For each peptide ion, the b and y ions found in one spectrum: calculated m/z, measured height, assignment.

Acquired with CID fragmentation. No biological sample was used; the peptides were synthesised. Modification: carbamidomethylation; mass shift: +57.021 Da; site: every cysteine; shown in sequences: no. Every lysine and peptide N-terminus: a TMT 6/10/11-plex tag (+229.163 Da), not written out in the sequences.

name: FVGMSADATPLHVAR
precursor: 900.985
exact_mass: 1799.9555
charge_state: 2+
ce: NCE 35
peakList:
  - [345.224, 4.0, "y3"]
  - [377.239, 28.0, "b1"]
  - [476.307, 25.0, "b2"]
  - [482.283, 5.0, "y4"]
  - [490.270, 1.0, "y9++"]
  - [533.328, 16.0, "b3"]
  - [595.367, 2.0, "y5"]
  - [664.369, 18.0, "b4"]
  - [692.420, 29.0, "y6"]
  - [728.876, 15.0, "b12++"]
  - [751.401, 15.0, "b5"]
  - [778.411, 8.0, "b13++"]
  - [793.468, 11.0, "y7"]
  - [813.929, 8.0, "b14++"]
  - [822.438, 12.0, "b6"]
  - [864.505, 100.0, "y8"]
  - [937.465, 83.0, "b7"]
  - [979.532, 14.0, "y9"]
  - [1008.502, 11.0, "b8"]
  - [1050.569, 13.0, "y10"]
  - [1109.550, 20.0, "b9"]
  - [1137.601, 23.0, "y11"]
  - [1206.603, 1.0, "b10"]
  - [1268.642, 6.0, "y12"]
  - [1319.687, 11.0, "b11"]
  - [1325.663, 39.0, "y13"]
  - [1424.731, 22.0, "y14"]
  - [1456.746, 3.0, "b12"]
  - [1555.814, 3.0, "b13"]
  - [1626.851, 5.0, "b14"]

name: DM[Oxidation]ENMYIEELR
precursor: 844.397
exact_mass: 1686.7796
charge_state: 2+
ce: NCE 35
peakList:
  - [288.203, 73.0, "y2"]
  - [345.197, 43.0, "b1"]
  - [417.246, 38.0, "y3"]
  - [492.233, 7.0, "b2"]
  - [534.263, 1.0, "y8++"]
  - [546.288, 21.0, "y4"]
  - [598.784, 3.0, "y9++"]
  - [621.275, 22.0, "b3"]
  - [659.372, 15.0, "y5"]
  - [672.302, 2.0, "y10++"]
  - [735.318, 19.0, "b4"]
  - [822.436, 75.0, "y6"]
  - [866.359, 27.0, "b5"]
  - [953.476, 14.0, "y7"]
  - [1029.422, 29.0, "b6"]
  - [1067.519, 50.0, "y8"]
  - [1142.506, 49.0, "b7"]
  - [1196.562, 23.0, "y9"]
  - [1271.549, 49.0, "b8"]
  - [1343.597, 31.0, "y10"]
  - [1400.591, 100.0, "b9"]
  - [1513.675, 33.0, "b10"]

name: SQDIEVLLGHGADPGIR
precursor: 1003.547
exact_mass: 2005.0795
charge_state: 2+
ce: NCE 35
peakList:
  - [440.225, 2.0, "y9++"]
  - [442.277, 82.0, "y4"]
  - [560.288, 15.0, "b3"]
  - [667.365, 17.0, "y13++"]
  - [673.372, 3.0, "b4"]
  - [685.363, 2.0, "y7"]
  - [802.414, 7.0, "b5"]
  - [822.422, 2.0, "y8"]
  - [831.438, 2.0, "b14++"]
  - [879.443, 9.0, "y9"]
  - [901.483, 8.0, "b6"]
  - [916.491, 1.0, "b16++"]
  - [992.527, 2.0, "y10"]
  - [1014.567, 8.0, "b7"]
  - [1105.611, 4.0, "y11"]
  - [1127.651, 10.0, "b8"]
  - [1184.672, 5.0, "b9"]
  - [1204.680, 3.0, "y12"]
  - [1321.731, 7.0, "b10"]
  - [1333.722, 3.0, "y13"]
  - [1378.753, 2.0, "b11"]
  - [1446.806, 9.0, "y14"]
  - [1449.790, 2.0, "b12"]
  - [1564.817, 100.0, "b13"]
  - [1831.975, 1.0, "b16"]

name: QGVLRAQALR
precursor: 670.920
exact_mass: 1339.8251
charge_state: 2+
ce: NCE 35
peakList:
  - [288.203, 5.9, "y2"]
  - [358.229, 17.7, "b1"]
  - [359.240, 5.9, "y3"]
  - [415.250, 5.9, "b2"]
  - [487.299, 11.8, "y4"]
  - [491.803, 17.7, "b7++"]
  - [514.319, 17.7, "b3"]
  - [527.322, 11.8, "b8++"]
  - [558.336, 29.4, "y5"]
  - [583.864, 52.9, "b9++"]
  - [627.403, 23.5, "b4"]
  - [783.504, 11.8, "b5"]
  - [827.521, 11.8, "y7"]
  - [926.589, 52.9, "y8"]
  - [982.600, 5.9, "b7"]
  - [983.611, 11.8, "y9"]
  - [1053.637, 5.9, "b8"]
  - [1166.721, 100.0, "b9"]